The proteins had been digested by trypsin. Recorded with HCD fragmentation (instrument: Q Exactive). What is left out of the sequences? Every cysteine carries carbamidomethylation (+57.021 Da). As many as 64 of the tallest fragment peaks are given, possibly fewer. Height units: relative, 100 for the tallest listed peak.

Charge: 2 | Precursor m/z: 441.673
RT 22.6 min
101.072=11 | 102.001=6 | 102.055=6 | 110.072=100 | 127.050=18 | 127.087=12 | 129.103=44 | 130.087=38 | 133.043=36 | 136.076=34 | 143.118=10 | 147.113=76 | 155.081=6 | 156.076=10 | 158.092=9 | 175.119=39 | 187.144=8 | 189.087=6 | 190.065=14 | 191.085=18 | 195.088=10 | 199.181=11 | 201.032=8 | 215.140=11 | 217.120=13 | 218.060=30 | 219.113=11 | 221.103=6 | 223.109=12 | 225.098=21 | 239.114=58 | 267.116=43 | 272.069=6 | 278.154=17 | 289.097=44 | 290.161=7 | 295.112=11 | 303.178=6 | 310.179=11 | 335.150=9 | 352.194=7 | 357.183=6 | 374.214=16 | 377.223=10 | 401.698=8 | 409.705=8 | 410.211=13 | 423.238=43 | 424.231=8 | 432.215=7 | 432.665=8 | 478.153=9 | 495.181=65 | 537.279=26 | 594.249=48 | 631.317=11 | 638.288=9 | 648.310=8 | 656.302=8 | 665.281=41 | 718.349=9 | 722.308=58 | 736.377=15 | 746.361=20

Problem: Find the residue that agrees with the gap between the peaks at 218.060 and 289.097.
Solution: The gap amounts to 71.037; the matching residue is alanine (A) at residue mass 71.037.

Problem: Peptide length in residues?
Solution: Peptide length = 7 residues.

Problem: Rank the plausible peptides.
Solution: CGAVCCR (confidence 0.99)

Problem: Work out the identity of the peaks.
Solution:
ion	m/z
a1	133.043
y1-NH3	158.092
y1	175.119
a2	190.065
b2	218.060
b3	289.097
y2	335.150
p-H2O²⁺	432.665
y3-NH3	478.153
y3	495.181
y4	594.249
y5	665.281
y6	722.308